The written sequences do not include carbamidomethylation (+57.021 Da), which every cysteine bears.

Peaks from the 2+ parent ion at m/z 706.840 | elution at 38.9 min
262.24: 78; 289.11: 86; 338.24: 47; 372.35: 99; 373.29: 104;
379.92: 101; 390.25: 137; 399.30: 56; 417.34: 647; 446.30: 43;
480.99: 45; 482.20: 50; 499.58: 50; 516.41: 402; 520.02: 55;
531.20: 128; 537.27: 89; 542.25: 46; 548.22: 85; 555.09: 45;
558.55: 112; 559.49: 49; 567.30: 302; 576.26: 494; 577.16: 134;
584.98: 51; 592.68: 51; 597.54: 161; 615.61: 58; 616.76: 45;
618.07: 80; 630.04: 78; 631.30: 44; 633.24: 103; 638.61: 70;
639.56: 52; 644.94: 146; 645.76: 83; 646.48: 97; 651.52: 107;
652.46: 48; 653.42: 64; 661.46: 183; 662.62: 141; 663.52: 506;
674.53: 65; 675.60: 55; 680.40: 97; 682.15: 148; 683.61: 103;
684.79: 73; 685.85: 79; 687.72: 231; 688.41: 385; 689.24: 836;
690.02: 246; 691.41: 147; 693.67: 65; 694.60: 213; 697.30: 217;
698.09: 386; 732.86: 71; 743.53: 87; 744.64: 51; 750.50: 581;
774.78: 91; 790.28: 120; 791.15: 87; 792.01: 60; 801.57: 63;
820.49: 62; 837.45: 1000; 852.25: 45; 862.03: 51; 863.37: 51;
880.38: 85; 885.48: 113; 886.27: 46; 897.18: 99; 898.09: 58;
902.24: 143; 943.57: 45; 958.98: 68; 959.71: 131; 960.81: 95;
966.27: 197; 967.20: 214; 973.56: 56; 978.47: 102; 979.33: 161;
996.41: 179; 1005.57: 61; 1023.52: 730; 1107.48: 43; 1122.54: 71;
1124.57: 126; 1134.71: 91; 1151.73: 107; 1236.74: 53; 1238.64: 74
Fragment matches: y2 = 289.11, y3 = 417.34, y4 = 516.41, y5 = 663.52, y6 = 750.50, y7 = 837.45, y8 = 1023.52, y9 = 1151.73, b2 = 262.24, b3 = 390.25, b4 = 576.26, b8 = 996.41, b9 = 1124.57, b10 = 1238.64, y3-H2O = 399.30, y7-NH3 = 820.49, y8-H2O = 1005.57, y9-NH3 = 1134.71, b3-H2O = 372.35, b3-NH3 = 373.29, b7-NH3 = 880.38, b8-H2O = 978.47, a4 = 548.22, y5-NH3 or b5-NH3 = 646.48, parent-H2O++ = 698.09, b4 13C = 577.16
ID: FNQWSSFVQNR
Confidence: high, 99%
Mods: none
Bond coverage: 9 of 10
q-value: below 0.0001
Observed mass: 1411.665 Da
Order not shown by the fragments: F1-N2

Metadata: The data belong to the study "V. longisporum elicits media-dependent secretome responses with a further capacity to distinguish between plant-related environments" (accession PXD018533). organism=Verticillium longisporum. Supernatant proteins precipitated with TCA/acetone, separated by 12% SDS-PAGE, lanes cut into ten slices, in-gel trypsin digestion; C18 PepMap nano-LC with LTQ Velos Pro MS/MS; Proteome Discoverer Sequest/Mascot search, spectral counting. Sample details: strain: Vl43; material: culture supernatant (exoproteome); medium: simulated xylem medium; time: 4 days in test medium after 4 days pre-culture. Proteolysis: trypsin. MS instrument: LTQ Orbitrap Velos | fragmentation: CID. Low-resolution MS/MS; allow 0.5 m/z on fragment masses.